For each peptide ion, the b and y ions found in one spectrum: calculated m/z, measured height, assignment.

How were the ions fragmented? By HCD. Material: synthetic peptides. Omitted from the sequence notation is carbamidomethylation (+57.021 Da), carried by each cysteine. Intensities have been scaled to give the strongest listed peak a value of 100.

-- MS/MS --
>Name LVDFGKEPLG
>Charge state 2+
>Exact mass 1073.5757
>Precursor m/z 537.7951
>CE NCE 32
                m/z  Relative intensity          Annotation
            189.123                  15                  y2
            213.160                  82                  b2
            286.176                  55                  y3
            328.187                  52                  b3
            374.205                   4                y7²⁺
            415.219                  17                  y4
            443.737                   8                b8²⁺
            543.314                  11                  y5
            600.335                  56                  y6
            660.372                   3                  b6
            747.404                  47                  y7
            789.414                  24                  b7
            862.430                 100                  y8
            886.467                   9                  b8
            961.499                  12                  y9

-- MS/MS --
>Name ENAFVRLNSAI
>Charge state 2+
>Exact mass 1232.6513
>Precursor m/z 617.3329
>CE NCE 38
                m/z  Relative intensity          Annotation
            132.102                 100                  y1
            203.139                  35                  y2
            244.093                  72                  b2
            315.130                  37                  b3
            673.399                  59                  y6
            772.468                  78                  y7
            919.536                  90                  y8
            944.495                  13                  b8
            990.573                  90                  y9
           1031.527                  16                  b9
           1102.564                  16                 b10

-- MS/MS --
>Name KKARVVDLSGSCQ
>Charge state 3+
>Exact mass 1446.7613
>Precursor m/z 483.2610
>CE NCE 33
                m/z  Relative intensity          Annotation
            129.102                  26                b2²⁺
            147.076                 100                  y1
            257.197                   3                  b2
            307.107                  14                  y2
            399.253                   8                b7²⁺
            455.795                  13                b8²⁺
            499.311                  18                b9²⁺
            527.822                  37               b10²⁺
            571.338                  54               b11²⁺
            651.353                  16               b12²⁺
            682.472                   2                  b6
            797.499                   5                  b7
            910.583                   3                  b8
            997.615                   2                  b9
           1054.637                   3                 b10
           1141.669                   2                 b11

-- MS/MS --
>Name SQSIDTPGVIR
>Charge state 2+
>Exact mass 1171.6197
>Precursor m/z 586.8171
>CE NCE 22
                m/z  Relative intensity          Annotation
            175.119                   3                  y1
            216.098                 100                  b2
            288.203                   8                  y2
            303.130                  23                  b3
            416.214                   7                  b4
            444.293                   1                  y4
            479.272                   3                y9²⁺
            531.241                   7                  b5
            541.346                  31                  y5
            543.301                   3               y10²⁺
            632.289                   6                  b6
            642.393                  17                  y6
            757.420                  43                  y7
            870.504                  16                  y8
            885.431                   2                  b9
            957.536                  66                  y9

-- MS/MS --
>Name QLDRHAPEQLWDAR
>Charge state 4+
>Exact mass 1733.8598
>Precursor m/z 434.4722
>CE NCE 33
                m/z  Relative intensity          Annotation
            175.119                  26                  y1
            242.150                   1                  b2
            246.156                 100                  y2
            274.135                   2                y4²⁺
            316.495                   1                b8³⁺
            325.672                   5                b5²⁺
            357.177                   1                  b3
            361.183                  78                  y3
            409.717                   5                b7²⁺
            460.237                   6               y11³⁺
            474.238                  39                b8²⁺
            513.278                   3                  b4
            538.268                  33                b9²⁺
            547.262                  49                  y4
            594.810                   4               b10²⁺
            650.337                   9                  b5
            660.346                  11                  y5
            721.374                  32                  b6
            947.469                   8                  b8
           1075.528                   2                  b9

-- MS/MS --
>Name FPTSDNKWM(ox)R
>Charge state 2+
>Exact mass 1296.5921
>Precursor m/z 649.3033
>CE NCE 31
                m/z  Relative intensity          Annotation
            175.119                  19                  y1
            245.128                  19                  b2
            322.154                   3                  y2
            346.176                   8                  b3
            375.689                   2                y5²⁺
            433.208                   2                  b4
            476.719                  10                y7²⁺
            508.234                  12                  y3
            527.243                  19                y8²⁺
            548.235                   3                  b5
            575.769                 100                y9²⁺
            636.329                   5                  y4
            750.372                  14                  y5
            790.373                   7                  b7
            865.398                   8                  y6
            952.431                  27                  y7
           1053.478                  42                  y8
           1150.531                   8                  y9

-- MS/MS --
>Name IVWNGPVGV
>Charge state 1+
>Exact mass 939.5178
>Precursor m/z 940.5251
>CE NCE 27
                m/z  Relative intensity          Annotation
            371.229                  81                  y4
            428.250                 100                  y5
            542.293                  66                  y6
            570.303                  31                  b5
            728.373                  55                  y7
            766.425                  32                  b7

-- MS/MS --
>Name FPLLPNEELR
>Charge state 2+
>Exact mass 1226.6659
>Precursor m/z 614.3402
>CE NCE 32
                m/z  Relative intensity          Annotation
            175.119                   3                  y1
            245.128                  16                  b2
            288.203                   5                  y2
            358.213                  16                  b3
            379.196                   5                y6²⁺
            417.246                   2                  y3
            435.738                   3                y7²⁺
            471.297                   9                  b4
            540.806                   9                y9²⁺
            660.331                   3                  y5
            757.384                 100                  y6
            870.468                  26                  y7
            983.552                  25                  y8
           1080.605                   5                  y9

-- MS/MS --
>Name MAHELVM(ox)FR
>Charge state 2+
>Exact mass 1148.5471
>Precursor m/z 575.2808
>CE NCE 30
                m/z  Relative intensity          Annotation
            175.119                   5                  y1
            203.085                   3                  b2
            322.187                   2                  y2
            340.144                  27                  b3
            469.186                  12                  b4
            474.242                 100                y7²⁺
            509.761                  24                y8²⁺
            568.291                  16                  y4
            582.270                   7                  b5
            681.375                  33                  y5
            810.418                  43                  y6
            828.374                   1                  b7
            947.477                   9                  y7
           1018.514                   3                  y8